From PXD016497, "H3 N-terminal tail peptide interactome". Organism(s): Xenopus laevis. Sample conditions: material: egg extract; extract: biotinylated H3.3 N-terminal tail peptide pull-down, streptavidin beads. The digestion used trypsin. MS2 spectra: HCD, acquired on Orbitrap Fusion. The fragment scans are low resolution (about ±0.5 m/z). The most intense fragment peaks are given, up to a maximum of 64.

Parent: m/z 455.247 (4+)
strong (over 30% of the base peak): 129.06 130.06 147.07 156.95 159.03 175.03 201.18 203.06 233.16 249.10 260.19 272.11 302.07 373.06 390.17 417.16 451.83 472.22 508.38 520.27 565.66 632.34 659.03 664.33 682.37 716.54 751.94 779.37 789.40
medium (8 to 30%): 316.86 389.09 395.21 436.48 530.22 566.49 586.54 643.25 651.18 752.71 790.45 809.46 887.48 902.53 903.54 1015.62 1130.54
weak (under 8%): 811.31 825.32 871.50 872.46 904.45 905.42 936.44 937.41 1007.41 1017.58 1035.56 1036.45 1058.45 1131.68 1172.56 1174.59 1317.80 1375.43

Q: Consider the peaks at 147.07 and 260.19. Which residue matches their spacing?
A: The peaks are 113.12 apart, matching leucine or isoleucine (L/I) with residue mass 113.08.

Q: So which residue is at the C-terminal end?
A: K, that is, lysine.

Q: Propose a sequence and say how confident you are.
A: ISDADWDIIHRVHLK
Chance of being right: 0.99

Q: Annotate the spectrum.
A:
129.06	y1-H2O
147.07	y1
159.03	immonium W
201.18	b2
260.19	y2
395.21	y6^2
451.83	y7^2
508.38	y8^2
520.27	b13^3
565.66	y9^2
659.03	y10^2
716.54	y11^2
751.94	y12^2
789.40	y6
790.45	y6 isotope
809.46	y13^2
902.53	y7
1015.62	y8
1130.54	y9
1131.68	y9 isotope

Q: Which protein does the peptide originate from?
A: Peroxisomal multifunctional enzyme type 2 (hsd17b4.L, Q6GMC3), residues 112 to 126; the same sequence is also encoded elsewhere (other genes: 1).